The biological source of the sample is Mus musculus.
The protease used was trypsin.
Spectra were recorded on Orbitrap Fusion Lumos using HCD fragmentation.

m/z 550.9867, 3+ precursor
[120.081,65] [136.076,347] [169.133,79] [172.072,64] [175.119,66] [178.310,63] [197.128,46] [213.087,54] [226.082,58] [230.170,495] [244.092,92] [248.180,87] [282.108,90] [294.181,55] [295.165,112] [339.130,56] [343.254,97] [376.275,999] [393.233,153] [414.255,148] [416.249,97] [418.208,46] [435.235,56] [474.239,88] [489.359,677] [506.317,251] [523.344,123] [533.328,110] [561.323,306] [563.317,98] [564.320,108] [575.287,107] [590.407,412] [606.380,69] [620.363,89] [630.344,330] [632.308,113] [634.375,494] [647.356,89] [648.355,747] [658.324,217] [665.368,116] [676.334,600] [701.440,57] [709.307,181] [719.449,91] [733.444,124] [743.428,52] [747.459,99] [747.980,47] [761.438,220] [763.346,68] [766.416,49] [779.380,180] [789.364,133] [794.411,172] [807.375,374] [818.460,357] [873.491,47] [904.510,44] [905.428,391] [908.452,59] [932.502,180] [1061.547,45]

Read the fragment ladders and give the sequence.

The precursor has m/z 550.9867 and charge 3+, which gives a neutral mass of 1649.938 Da.

The y-ion series, read from the C-terminus, with a start of 19.018 (water plus a proton):
y1 376.275: +357.257 = K(+229.16)
y2 489.359: +113.084 = L/I
y3 590.407: +101.048 = T
y4 719.449: +129.042 = E
Delta mass, final y ion to intact peptide (MH+): 931.50 = residues not identified by this step

Starting from a proton (1.007), the b series reads from the N-terminus:
b2 414.255: +413.248 = a gap (could be P + S, after taking off the terminal +229.16, in either order)
b3 561.323: +147.068 = F
b4 648.355: +87.032 = S
b5 761.438: +113.083 = L/I
b6 818.460: +57.022 = G
b7 932.502: +114.042 = N
b8 1061.547: +129.045 = E
MH+ - H2O - last b ion: 571.39 = residues not identified by this step

Result: (413.248 Da)FSLGNETLK[TMT6plex], incomplete where a mass is shown. L = Leu or Ile.

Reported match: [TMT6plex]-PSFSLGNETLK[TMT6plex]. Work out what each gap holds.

- [TMT6plex]-PS: calculated 413.248, observed 413.248
Whole peptide: calculated 1649.939 Da, measured 1649.938.

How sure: confident
Peak identities:
mz,ion
376.275,y1
489.359,y2
590.407,y3
719.449,y4
414.255,b2
561.323,b3
648.355,b4
761.438,b5
818.460,b6
932.502,b7
1061.547,b8
701.440,y4-H2O
873.491,y6-NH3
630.344,b4-H2O
743.428,b5-H2O
533.328,a3
620.363,a4
733.444,a5
904.510,a7
172.072,internal GN
226.082,internal NE-H2O
244.092,internal NE
120.081,Imm-F
230.170,whole tag